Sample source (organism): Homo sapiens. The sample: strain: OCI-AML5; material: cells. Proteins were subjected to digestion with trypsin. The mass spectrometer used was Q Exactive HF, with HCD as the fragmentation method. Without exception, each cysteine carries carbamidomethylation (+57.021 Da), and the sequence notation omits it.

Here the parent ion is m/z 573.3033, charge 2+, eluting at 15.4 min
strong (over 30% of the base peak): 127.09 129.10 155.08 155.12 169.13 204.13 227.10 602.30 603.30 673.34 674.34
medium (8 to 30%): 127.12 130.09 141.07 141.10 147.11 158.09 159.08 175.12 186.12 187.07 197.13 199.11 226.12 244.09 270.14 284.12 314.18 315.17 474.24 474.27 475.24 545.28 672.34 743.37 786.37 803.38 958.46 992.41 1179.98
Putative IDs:
1) (+26)-KAM(ox)EAVAAQGK, 70%
Precursor neutral mass: 1144.592 Da
Matched peaks:
127.12: a1
129.10: y1-H2O
130.09: y1-NH3
147.11: y1
155.12: b1
186.12: y2-H2O
204.13: y2
314.18: y3-H2O
315.17: y3-NH3
474.27: y5
672.34: b6
743.37: b7